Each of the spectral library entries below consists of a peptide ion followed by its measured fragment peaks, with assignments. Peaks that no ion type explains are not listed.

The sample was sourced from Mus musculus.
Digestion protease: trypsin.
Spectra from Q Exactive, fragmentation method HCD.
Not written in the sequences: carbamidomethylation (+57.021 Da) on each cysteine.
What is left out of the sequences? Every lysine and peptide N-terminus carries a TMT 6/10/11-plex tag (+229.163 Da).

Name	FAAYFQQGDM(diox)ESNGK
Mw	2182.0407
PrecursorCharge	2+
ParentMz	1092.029
#m/e;int;assignment
120.0812;6.0;imm(F)
136.0760;4.5;imm(Y)
230.1706;100.0;tag ion
259.1041;1.3;internal-SNG
349.2442;21.6;a(1)
376.2759;14.7;y(1)
377.2392;40.2;b(1)
420.2809;12.5;a(2)
433.2982;16.2;y(2)
448.2766;53.9;b(2)
491.3194;9.8;a(3)
519.3137;44.6;b(3)
530.3126;1.4;y(3)-NH3
547.3413;7.1;y(3)
634.3740;12.0;y(4)
654.3826;11.3;a(4)
682.3762;29.0;b(4)
763.4160;1.9;y(5)
801.4485;2.1;a(5)
829.4459;8.8;b(5)
926.4454;9.3;y(6)
957.5037;6.7;b(6)
1085.5651;2.3;b(7)
1098.4916;7.1;y(8)
1209.5287;1.8;y(9)-NH3
1337.5840;4.9;y(10)-NH3
Probability correct: 0.90

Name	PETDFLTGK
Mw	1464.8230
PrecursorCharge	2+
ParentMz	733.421
#m/e;int;assignment
102.0554;4.2;imm(E)
120.0813;6.7;imm(F)
230.1704;100.0;tag ion
376.2760;18.5;y(1)
428.2714;8.0;a(2)
433.2976;19.1;y(2)
456.2657;15.7;b(2)
529.3202;2.4;a(3)
534.3458;13.8;y(3)
557.3162;4.0;b(3)
647.4297;5.4;y(4)
672.3403;31.8;b(4)
724.9128;2.8;prec-NH3++
794.4972;12.5;y(5)
819.4093;10.2;b(5)
904.4965;2.5;a(6)
909.5282;3.1;y(6)
932.4923;6.4;b(6)
1010.5715;3.7;y(7)
1015.5306;2.1;b(7)-H2O
1033.5422;2.3;b(7)
Probability correct: 0.99